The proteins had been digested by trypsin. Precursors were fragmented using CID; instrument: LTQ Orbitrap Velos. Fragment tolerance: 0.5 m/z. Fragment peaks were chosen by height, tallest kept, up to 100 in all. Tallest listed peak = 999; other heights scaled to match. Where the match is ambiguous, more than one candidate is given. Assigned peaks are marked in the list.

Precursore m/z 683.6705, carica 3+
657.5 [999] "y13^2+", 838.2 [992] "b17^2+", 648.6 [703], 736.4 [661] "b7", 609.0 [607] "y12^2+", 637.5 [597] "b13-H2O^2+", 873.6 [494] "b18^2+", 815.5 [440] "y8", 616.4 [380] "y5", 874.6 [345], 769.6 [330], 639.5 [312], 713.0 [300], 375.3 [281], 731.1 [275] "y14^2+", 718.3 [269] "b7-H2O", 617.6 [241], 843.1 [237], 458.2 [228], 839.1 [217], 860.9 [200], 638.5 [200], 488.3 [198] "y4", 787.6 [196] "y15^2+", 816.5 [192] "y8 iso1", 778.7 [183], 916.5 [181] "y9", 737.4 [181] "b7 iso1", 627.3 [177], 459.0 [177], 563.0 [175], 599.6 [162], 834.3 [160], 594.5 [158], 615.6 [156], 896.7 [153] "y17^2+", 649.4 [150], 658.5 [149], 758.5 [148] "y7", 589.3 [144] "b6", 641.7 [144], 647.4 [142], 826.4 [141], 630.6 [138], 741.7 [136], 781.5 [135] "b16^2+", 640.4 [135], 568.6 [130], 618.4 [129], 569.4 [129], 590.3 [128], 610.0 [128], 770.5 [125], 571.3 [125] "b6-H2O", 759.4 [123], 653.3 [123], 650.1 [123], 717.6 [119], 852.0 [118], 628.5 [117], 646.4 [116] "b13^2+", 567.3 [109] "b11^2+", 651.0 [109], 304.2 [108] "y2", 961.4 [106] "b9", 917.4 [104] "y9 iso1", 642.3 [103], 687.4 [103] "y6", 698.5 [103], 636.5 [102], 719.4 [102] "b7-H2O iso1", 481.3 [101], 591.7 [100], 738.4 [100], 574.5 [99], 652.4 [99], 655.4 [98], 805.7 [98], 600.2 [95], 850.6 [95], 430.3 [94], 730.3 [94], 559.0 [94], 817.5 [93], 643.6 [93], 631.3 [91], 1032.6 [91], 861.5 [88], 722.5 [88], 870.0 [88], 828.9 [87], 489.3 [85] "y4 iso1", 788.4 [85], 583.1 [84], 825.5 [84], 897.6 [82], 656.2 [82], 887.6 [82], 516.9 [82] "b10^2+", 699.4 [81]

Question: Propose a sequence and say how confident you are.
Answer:
1. EGAAFLM[Oxidation]PQATTGAAQLAER [0.99]

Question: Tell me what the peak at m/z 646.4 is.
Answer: That's b13^2+ at m/z 646.4, in other words the first 13 residues (EGAAFLMPQATTG), charge 2+.

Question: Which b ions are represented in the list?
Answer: b6, b7, b9, b10, b11, b13, b16, b17 and b18.

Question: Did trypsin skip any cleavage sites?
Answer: None were missed.